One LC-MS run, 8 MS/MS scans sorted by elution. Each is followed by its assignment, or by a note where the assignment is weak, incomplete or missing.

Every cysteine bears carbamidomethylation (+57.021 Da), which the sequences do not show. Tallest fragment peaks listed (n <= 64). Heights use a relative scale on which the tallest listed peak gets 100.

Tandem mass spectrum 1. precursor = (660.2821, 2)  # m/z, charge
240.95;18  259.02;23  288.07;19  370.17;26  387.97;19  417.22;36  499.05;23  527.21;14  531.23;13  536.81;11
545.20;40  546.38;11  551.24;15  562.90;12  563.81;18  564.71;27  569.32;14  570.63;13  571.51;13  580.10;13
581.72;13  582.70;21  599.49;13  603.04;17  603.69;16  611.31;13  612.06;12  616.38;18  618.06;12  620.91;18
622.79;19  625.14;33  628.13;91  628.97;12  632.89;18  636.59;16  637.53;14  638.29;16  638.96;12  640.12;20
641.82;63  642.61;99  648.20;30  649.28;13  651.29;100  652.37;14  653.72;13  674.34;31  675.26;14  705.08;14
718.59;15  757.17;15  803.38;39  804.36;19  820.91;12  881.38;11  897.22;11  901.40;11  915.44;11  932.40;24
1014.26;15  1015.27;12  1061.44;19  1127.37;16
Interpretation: EEEEEEQELR
ID confidence: 99%
Precursor error: -2.1 ppm
Fragment ions: y2 at 288.07, y3 at 417.22, y4 at 545.20, y5 at 674.34, y6 at 803.38, y7 at 932.40, y8 at 1061.44, y8(2+) at 531.23, b2 at 259.02, b3 at 387.97, y4-18 at 527.21, b2-18 at 240.95, b3-18 at 370.17, b4-18 at 499.05, b5-18 at 628.13, b6-18 at 757.17, b8-18 at 1014.26, b9-18 at 1127.37, precursor-18(2+) at 651.29, y4 isotope at 546.38, b5-18 isotope at 628.97, y5 isotope at 675.26, y6 isotope at 804.36

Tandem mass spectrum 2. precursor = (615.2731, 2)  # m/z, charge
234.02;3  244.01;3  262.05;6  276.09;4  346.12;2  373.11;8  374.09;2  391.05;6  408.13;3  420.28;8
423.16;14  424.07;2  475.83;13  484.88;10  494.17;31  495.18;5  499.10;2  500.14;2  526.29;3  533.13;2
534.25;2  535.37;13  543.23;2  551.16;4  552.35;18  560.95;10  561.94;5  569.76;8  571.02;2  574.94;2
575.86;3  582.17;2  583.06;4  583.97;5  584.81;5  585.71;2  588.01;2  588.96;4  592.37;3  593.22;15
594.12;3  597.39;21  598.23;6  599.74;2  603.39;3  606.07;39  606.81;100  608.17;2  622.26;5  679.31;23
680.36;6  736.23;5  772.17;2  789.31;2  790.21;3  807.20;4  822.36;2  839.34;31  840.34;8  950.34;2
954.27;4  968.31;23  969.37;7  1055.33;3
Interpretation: CTECGKAFTR
ID confidence: 99%
Precursor error: -1.0 ppm
Fragment ions: y2 at 276.09, y3 at 423.16, y4 at 494.17, y5 at 622.26, y6 at 679.31, y7 at 839.34, y7(2+) at 420.28, y8 at 968.31, y8(2+) at 484.88, y9(2+) at 535.37, b2 at 262.05, b3 at 391.05, b4 at 551.16, b5 at 608.17, b6 at 736.23, b7 at 807.20, b8 at 954.27, b9 at 1055.33, y7-17 at 822.36, y8-18 at 950.34, y8-18(2+) at 475.83, b2-18 at 244.01, b3-18 at 373.11, b4-18 at 533.13, b7-18 at 789.31, b7-17 at 790.21, a2 at 234.02, precursor-18(2+) at 606.07, b3-18 isotope at 374.09, y3 isotope at 424.07, y4 isotope at 495.18, y6 isotope at 680.36, y7 isotope at 840.34, y8 isotope at 969.37

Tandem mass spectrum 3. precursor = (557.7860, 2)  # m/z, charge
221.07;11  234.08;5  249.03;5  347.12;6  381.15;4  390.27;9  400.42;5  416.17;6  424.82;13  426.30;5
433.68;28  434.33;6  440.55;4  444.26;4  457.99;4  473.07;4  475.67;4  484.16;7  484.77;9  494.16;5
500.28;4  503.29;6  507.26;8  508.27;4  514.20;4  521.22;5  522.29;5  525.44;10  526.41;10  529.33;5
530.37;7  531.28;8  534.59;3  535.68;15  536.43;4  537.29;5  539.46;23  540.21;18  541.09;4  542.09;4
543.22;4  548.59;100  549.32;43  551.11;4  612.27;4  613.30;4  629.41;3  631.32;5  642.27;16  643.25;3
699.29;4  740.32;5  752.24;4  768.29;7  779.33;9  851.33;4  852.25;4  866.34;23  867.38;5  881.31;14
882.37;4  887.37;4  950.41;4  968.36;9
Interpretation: TFSHSAHLSK
ID confidence: 99%
Precursor error: +0.7 ppm
Fragment ions: y2 at 234.08, y3 at 347.12, y4 at 484.16, y6 at 642.27, y7 at 779.33, y7(2+) at 390.27, y8 at 866.34, y8(2+) at 433.68, y9(2+) at 507.26, b2 at 249.03, b4 at 473.07, b6 at 631.32, b7 at 768.29, b8 at 881.31, b9 at 968.36, b9(2+) at 484.77, y5-18 at 537.29, y8-18(2+) at 424.82, b9-18 at 950.41, a2 at 221.07, precursor-18(2+) at 548.59, y6 isotope at 643.25, y8 isotope at 867.38, b8 isotope at 882.37

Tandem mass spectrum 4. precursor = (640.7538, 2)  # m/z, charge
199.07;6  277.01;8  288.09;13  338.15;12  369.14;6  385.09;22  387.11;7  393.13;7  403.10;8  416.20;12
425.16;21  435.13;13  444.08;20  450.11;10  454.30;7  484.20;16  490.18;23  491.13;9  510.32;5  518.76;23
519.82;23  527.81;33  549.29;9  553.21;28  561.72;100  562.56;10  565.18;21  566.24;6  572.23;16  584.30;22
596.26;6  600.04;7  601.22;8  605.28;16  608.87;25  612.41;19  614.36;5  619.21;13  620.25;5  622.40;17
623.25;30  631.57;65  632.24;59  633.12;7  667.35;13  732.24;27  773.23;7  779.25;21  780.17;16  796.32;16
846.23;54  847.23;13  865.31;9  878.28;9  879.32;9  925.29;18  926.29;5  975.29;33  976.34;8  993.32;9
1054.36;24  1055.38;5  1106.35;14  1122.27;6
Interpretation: ASFENCM[Oxidation]SYR
ID confidence: 99%
Precursor error: -2.4 ppm
Fragment ions: y2 at 338.15, y3 at 425.16, y4 at 572.23, y5 at 732.24, y6 at 846.23, y7 at 975.29, y8 at 1122.27, y8(2+) at 561.72, y9(2+) at 605.28, b4 at 435.13, b5 at 549.29, b9 at 1106.35, y9-18(2+) at 596.26, b3-18 at 288.09, b8-18 at 925.29, precursor-18(2+) at 631.57, y6 isotope at 847.23, y7 isotope at 976.34

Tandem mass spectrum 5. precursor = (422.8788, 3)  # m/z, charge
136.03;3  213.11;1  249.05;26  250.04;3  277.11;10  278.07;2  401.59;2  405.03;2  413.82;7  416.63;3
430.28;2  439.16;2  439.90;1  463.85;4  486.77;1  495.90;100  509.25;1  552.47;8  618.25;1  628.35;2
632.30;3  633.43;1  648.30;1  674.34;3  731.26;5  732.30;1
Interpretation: YIIEMSHM[Oxidation]VK
ID confidence: 50%
Other contenders: YIIEM[Oxidation]SHMVK, probability 40%
Fragment ions for the first candidate: y7(2+) at 439.16, y8(2+) at 495.90, b2 at 277.11, y6-17 at 731.26, y7-18(2+) at 430.28, b5-18 at 632.30, a2 at 249.05, b5-18 isotope at 633.43, y6-17 isotope at 732.30

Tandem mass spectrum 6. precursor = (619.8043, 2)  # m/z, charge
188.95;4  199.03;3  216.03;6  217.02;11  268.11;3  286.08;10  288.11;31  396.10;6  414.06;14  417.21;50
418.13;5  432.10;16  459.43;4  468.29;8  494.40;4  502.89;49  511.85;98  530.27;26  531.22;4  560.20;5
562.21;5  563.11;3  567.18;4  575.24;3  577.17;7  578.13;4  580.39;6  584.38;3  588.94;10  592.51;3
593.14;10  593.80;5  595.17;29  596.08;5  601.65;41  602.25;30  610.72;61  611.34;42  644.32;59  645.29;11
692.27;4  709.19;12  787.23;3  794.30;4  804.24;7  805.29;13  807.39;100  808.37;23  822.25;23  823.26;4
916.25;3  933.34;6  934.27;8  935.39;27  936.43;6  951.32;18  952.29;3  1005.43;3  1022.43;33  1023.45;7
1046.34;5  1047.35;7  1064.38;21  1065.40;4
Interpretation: DTSQYNLEIR
ID confidence: 99%
Precursor error: +0.1 ppm
Fragment ions: y2 at 288.11, y3 at 417.21, y4 at 530.27, y5 at 644.32, y6 at 807.39, y7 at 935.39, y7(2+) at 468.29, y8 at 1022.43, y8(2+) at 511.85, y9(2+) at 562.21, b2 at 217.02, b4 at 432.10, b5 at 595.17, b6 at 709.19, b7 at 822.25, b8 at 951.32, b9 at 1064.38, y8-17 at 1005.43, b2-18 at 199.03, b3-18 at 286.08, b4-18 at 414.06, b5-18 at 577.17, b6-17 at 692.27, b7-18 at 804.24, b7-17 at 805.29, b8-18 at 933.34, b8-17 at 934.27, b9-18 at 1046.34, b9-17 at 1047.35, a2 at 188.95, a5 at 567.18, a7 at 794.30, precursor-18(2+) at 610.72, y3 isotope at 418.13, y4 isotope at 531.22, b5 isotope at 596.08, y5 isotope at 645.29, y6 isotope at 808.37, b7 isotope at 823.26, y7 isotope at 936.43, b8 isotope at 952.29, y8 isotope at 1023.45, b9 isotope at 1065.40

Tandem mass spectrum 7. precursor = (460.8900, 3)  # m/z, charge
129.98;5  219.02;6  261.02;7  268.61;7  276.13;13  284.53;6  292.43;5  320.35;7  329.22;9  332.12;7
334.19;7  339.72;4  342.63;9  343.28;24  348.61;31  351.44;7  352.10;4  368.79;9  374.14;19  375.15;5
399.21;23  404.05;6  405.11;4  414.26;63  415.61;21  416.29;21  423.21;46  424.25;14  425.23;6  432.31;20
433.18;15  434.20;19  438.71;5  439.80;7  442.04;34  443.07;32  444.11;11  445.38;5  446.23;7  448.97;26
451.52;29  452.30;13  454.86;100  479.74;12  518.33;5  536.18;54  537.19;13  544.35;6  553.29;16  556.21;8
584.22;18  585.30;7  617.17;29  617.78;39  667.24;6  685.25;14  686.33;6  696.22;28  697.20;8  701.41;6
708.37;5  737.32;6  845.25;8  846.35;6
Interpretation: HFLWTCLM[Oxidation]TR
ID confidence: 99%
Precursor error: +0.2 ppm
Fragment ions: y2 at 276.13, y4 at 536.18, y4(2+) at 268.61, y5 at 696.22, y5(2+) at 348.61, y6(2+) at 399.21, b4 at 584.22, b5 at 685.25, b5(2+) at 343.28, b6 at 845.25, b7(2+) at 479.74, b8(2+) at 553.29, b5-18 at 667.24, b6-18(2+) at 414.26, a4 at 556.21, y3 or b6(2+) at 423.21, precursor-18(3+) at 454.86, y4 isotope at 537.19, b4 isotope at 585.30, b5 isotope at 686.33, y5 isotope at 697.20

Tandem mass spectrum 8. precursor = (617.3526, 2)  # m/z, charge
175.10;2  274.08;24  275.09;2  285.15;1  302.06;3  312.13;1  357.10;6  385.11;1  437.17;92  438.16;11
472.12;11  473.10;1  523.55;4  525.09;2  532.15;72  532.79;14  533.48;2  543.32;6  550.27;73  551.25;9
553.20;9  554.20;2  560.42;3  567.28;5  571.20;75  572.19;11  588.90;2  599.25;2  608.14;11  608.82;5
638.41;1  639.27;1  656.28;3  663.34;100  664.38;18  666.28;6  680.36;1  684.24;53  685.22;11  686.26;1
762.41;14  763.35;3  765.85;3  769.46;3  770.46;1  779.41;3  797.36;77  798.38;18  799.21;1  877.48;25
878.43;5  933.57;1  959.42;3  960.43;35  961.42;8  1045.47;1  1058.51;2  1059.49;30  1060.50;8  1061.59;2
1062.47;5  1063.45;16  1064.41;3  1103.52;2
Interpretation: GLWDVIIYVR
ID confidence: 99%
Precursor error: -0.9 ppm
Fragment ions: y2 at 274.08, y3 at 437.17, y4 at 550.27, y5 at 663.34, y6 at 762.41, y7 at 877.48, y8 at 1063.45, y8(2+) at 532.79, b3 at 357.10, b4 at 472.12, b5 at 571.20, b6 at 684.24, b7 at 797.36, b8 at 960.43, b9 at 1059.49, b5-18 at 553.20, b6-18 at 666.28, b7-18 at 779.41, a6 at 656.28, a7 at 769.46, precursor-18(2+) at 608.14, y3 isotope at 438.16, b4 isotope at 473.10, y4 isotope at 551.25, b5-18 isotope at 554.20, b5 isotope at 572.19, y5 isotope at 664.38, b6 isotope at 685.22, y6 isotope at 763.35, b7 isotope at 798.38, y7 isotope at 878.43, b8 isotope at 961.42, b9 isotope at 1060.50, y8 isotope at 1064.41

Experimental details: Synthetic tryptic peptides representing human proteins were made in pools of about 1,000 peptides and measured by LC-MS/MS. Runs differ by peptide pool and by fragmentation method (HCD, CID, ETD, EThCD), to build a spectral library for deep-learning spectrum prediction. Fragmentation was carried out by CID, with Orbitrap Fusion ETD as the instrument. Fragment tolerance: 0.5 m/z. The peptides are synthetic standards.